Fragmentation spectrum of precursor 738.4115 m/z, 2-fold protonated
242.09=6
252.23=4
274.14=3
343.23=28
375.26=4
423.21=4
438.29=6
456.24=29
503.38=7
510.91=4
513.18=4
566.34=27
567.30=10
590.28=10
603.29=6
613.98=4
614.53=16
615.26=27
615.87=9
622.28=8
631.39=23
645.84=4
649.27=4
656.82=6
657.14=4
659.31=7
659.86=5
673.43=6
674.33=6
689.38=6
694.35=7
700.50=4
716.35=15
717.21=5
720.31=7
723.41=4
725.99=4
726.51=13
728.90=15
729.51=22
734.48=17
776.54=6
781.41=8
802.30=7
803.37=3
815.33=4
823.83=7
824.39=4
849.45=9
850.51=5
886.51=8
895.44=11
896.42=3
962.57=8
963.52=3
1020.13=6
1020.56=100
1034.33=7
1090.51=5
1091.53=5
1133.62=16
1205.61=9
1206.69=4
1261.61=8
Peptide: TIQLPFSVSQTVR
Est. probability: 99%
Not ruled out: none
Modified residues: none; Elemental formula: C66H110N18O20; Calculated monoisotopic mass: 1474.8144 Da; Precursor mass error: -4.0 ppm; Bonds covered: 9 of 12; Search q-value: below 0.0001; Observed mass: 1474.808 Da
Identified fragments: y9 = 1020.56, b4 = 456.24, b3 = 343.23, y11^2+ = 631.39, parent-H2O^2+ = 729.51, y10 = 1133.62, y5 = 590.28, y11 = 1261.61, b8 = 886.51, y4 = 503.38, y6 = 689.38, b4-H2O = 438.29, y7 = 776.54, y9^2+ = 510.91, b6 = 700.50, y3 = 375.26, y2 = 274.14

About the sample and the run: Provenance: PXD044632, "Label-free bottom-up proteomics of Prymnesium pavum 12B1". This sample is of Prymnesium parvum origin. The sample: strain: 12B1; material: lyophilized cell pellet; extract: tryptic peptides (urea/SDS lysate). Proteolytic enzyme: trypsin. How were the spectra acquired? On Orbitrap Fusion, using CID. Expect fragment mass errors of up to 0.5 m/z.